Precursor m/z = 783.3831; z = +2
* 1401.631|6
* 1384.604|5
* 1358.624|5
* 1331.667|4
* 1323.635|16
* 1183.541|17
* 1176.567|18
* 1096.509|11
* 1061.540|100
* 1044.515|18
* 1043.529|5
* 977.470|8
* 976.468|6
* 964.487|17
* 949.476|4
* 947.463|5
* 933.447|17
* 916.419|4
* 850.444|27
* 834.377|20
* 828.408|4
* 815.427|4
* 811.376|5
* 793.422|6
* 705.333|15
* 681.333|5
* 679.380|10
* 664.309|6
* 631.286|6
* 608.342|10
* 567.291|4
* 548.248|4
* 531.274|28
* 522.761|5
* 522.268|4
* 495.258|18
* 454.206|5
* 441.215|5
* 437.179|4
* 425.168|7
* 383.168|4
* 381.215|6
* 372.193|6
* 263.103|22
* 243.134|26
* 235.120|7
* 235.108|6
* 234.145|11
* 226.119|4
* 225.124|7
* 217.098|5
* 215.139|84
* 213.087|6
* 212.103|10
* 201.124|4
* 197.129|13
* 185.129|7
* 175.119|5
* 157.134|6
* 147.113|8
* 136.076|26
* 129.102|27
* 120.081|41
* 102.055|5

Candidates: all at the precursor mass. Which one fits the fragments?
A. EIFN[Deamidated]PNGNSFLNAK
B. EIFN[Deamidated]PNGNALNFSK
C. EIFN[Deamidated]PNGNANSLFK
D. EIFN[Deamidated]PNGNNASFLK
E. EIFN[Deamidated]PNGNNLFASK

Answer: B

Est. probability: 0.99
Peak identities: 102.055 a1+, 120.081 imm. F, 129.102 y1-H2O+, 147.113 y1+, 157.134 internal-AL-CO, 185.129 internal-AL, 212.103 internal-PN, 213.087 internal-N[Deamidated]P, 215.139 a2+, 217.098 internal-FS-H2O, 225.124 b2-H2O+, 234.145 y2+, 235.108 internal-FS, 243.134 b2+, 263.103 internal-FN[Deamidated], 372.193 b3-H2O+, 381.215 y3+, 383.168 internal-PNGN, 454.206 internal-PNGNA, 495.258 y4+, 522.268 y10-H2O++, 522.761 y10-NH3++, 531.274 y10++, 567.291 internal-PNGNAL, 608.342 y5+, 679.380 y6+, 793.422 y7+, 850.444 y8+, 947.463 y9-NH3+, 964.487 y9+, 1043.529 y10-H2O+, 1044.515 y10-NH3+, 1061.540 y10+, 1176.567 y11+, 1323.635 y12+